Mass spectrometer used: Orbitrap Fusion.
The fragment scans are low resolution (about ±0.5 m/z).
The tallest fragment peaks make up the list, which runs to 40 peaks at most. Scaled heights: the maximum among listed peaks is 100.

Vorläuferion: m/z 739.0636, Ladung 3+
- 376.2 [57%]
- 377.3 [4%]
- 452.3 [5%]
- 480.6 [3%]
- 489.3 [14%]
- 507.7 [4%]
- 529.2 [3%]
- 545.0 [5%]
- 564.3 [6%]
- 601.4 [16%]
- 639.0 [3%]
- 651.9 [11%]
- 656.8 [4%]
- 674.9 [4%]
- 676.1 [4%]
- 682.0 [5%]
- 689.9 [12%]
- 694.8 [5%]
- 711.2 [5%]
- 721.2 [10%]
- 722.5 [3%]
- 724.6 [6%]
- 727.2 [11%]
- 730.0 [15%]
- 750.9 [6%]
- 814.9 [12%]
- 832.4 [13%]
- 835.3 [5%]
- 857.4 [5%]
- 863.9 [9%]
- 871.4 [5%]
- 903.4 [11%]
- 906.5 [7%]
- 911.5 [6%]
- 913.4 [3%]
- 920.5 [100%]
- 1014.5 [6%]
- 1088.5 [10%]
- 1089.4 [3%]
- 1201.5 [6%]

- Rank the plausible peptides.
  1. [TMT6plex]-LADFGVAGQLTDT[Phospho]QIK[TMT6plex] [95%]
2. [TMT6plex]-LADFGVAGQLT[Phospho]DTQIK[TMT6plex] [5%]

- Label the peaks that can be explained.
  376.2: y1
489.3: y2
913.4: y5
1014.5: y6
507.7: y6++
564.3: y7++
656.8: y9++
529.2: b3
832.4: b6
903.4: b7
480.6: b8++
1088.5: b9
1201.5: b10
601.4: b10++
651.9: b11++
863.9: b14++
920.5: b15++
721.2: y12-H3PO4++
750.9: b13-H3PO4++
814.9: b14-H3PO4++
871.4: b15-H3PO4++
911.5: b15-H2O++
377.3: y1 isotope
1089.4: b9 isotope

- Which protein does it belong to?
  Serine/threonine-protein kinase 24 (STK24, Q9Y6E0), residues 172 to 187; it is shared, with other genes numbering 2.